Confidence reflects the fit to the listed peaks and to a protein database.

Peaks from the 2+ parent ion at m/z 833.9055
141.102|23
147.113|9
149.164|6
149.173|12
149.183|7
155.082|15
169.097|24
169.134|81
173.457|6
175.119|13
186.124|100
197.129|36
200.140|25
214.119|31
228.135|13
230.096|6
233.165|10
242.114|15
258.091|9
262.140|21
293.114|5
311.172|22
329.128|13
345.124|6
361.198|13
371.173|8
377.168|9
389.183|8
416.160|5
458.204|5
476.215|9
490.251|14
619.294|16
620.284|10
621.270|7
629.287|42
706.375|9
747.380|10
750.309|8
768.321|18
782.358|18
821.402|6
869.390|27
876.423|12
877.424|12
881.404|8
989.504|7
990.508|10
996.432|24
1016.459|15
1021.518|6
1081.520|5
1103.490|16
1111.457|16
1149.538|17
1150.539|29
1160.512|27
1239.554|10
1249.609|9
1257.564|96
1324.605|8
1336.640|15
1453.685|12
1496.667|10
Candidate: NVPVPGSFSYELDDK
How sure: 99%
Close rivals: nothing close
Calculated mass: 1665.7886 Da
Share of listed intensity explained: 60%
Organism: Fusobacterium nucleatum
Marked peaks:
ion	m/z
y1	147.113
y2	262.140
y3	377.168
y4	490.251
y5	619.294
y6	782.358
y7	869.390
y8	1016.459
y9	1103.490
y10	1160.512
y11	1257.564
y11 2+	629.287
y13	1453.685
b2	214.119
b3	311.172
y11-H2O	1239.554
y11-H2O 2+	620.284
a2	186.124
internal PG	155.082
internal VP-CO	169.134
internal VP	197.129
internal PGS	242.114
internal YE	293.114
internal PGSF	389.183
internal PGSFS	476.215

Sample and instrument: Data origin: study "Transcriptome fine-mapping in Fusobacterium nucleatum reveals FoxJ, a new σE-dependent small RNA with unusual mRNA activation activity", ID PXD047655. Biological source: Fusobacterium nucleatum subsp. nucleatum ATCC 23726. Conditions of this sample: strain: ATCC 23726; material: cells; genome: NZ_CP028109.1. Digestion enzyme: trypsin. Acquired on Orbitrap Fusion with HCD.